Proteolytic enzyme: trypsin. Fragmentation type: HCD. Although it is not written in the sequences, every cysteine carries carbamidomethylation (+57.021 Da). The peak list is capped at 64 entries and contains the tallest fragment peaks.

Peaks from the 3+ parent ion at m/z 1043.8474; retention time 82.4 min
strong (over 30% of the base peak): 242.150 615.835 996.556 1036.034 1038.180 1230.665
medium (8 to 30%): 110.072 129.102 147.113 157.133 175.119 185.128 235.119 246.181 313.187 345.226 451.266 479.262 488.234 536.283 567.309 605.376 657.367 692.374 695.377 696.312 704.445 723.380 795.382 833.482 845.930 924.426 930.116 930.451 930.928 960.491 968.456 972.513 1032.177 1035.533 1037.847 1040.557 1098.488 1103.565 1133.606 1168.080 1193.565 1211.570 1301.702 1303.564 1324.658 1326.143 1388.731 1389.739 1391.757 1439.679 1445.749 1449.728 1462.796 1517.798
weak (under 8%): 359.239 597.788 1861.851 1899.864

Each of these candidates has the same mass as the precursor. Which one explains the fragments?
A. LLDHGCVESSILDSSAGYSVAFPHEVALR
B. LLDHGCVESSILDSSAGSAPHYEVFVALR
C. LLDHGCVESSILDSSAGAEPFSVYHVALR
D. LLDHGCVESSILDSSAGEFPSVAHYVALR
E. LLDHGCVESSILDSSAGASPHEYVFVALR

B fits best. For the b and y ions, the match counts are 18 for A, 28 for B, 18 for C, 18 for D and 26 for E.

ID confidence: 99%
Assigned peaks: 1230.665 y10, 615.835 y10²⁺, 1038.180 prec-NH3³⁺, 996.556 y8, 930.451 y26³⁺ M+1, 479.262 b4, 175.119 y1, 1445.749 y13, 833.482 y7, 1439.679 b13, 924.426 b8, 1037.847 prec-H2O³⁺, 1211.570 b11, 567.309 y9²⁺, 845.930 y16²⁺, 1389.739 y12 M+1, 795.382 b7, 1103.565 y21²⁺, 1098.488 b10, 235.119 PH internal, 451.266 a4, 1133.606 y9, 1326.143 y25²⁺, 110.072 imm. H, 723.380 y13²⁺, 605.376 y5, 1324.658 b12, 930.116 y26³⁺, 1301.702 y11, 968.456 y27³⁺, 536.283 b5, 704.445 y6, 1388.731 y12, 1193.565 b11-H2O, 696.312 b6, 185.128 AL internal, 157.133 AL-CO internal, 1168.080 y22²⁺, 359.239 y3, 1899.864 b19